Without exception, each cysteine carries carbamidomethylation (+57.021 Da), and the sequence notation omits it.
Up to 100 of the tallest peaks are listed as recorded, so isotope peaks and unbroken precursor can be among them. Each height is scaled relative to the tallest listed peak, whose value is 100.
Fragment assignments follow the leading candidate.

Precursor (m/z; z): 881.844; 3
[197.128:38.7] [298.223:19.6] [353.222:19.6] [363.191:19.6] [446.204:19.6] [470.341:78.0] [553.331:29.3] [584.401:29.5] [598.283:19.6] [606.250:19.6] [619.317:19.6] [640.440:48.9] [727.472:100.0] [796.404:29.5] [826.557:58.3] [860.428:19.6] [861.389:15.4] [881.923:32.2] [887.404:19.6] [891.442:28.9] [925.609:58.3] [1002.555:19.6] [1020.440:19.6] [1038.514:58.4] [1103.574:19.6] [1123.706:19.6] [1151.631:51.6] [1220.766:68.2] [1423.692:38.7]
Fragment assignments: internal PV = 197.128, b(4)-NH3 = 446.204, y(4) = 470.341, y(6) = 640.440, y(7) = 727.472, b(7) = 796.404, y(8) = 826.557, y(9) = 925.609, b(19)²⁺ = 1002.555, b(9) = 1038.514, b(10) = 1151.631
Best candidate: KYGNVFSLELGQSPVVVVSGLPLIK
Match confidence: 90%
Modifications: none
Elemental formula: C124H203N29O34
Protein: Cytochrome P450 2J5 (Cyp2j5, O54749)
Protein positions: 74-98
Species: Mus musculus
Precursor neutral mass: 2642.510 Da
Stretches of unproven order: K1-S7, L8-E9, G11-V16, G20-L21, P22-K25

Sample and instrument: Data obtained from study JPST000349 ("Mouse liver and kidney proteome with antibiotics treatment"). The sample was sourced from Mus musculus. Digestion: trypsin. The mass spectrometer used for acquisition was TripleTOF 5600.